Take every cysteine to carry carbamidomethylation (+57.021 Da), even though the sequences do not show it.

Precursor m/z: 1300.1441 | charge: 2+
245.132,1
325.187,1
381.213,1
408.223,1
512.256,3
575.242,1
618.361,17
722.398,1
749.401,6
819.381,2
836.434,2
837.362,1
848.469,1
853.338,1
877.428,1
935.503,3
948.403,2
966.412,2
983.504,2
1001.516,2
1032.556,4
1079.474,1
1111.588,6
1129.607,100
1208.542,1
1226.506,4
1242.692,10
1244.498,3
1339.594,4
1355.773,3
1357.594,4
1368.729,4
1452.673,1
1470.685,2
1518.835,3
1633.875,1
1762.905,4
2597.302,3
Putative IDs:
  IMFSDGSVEDYLLPPSVMPLNFK [99%]
Modified residues: none
Calculated mass: 2598.2750 Da
Precursor error: -0.5 ppm
Matched intensity: 88%
Bonds covered: 13 of 22
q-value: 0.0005
Taxon: Nematostella vectensis
Identified fragments: 245.132 = b2 | 325.187 = internal-PLN | 381.213 = internal-PPSV | 408.223 = y3 | 512.256 = internal-PPSVM | 618.361 = y5 | 749.401 = y6 | 848.469 = y7 | 935.503 = y8 | 948.403 = b9-H2O | 966.412 = b9 | 1032.556 = y9 | 1111.588 = y10-H2O | 1129.607 = y10 | 1226.506 = b11-H2O | 1242.692 = y11 | 1339.594 = b12-H2O | 1355.773 = y12 | 1357.594 = b12 | 1452.673 = b13-H2O | 1470.685 = b13 | 1518.835 = y13 | 1633.875 = y14 | 1762.905 = y15

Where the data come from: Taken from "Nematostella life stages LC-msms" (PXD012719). Organism of origin: Nematostella vectensis. Protease for the digest: trypsin. Spectrometer: Q Exactive. Fragments with a clear isotope pattern were recalculated as singly charged ions.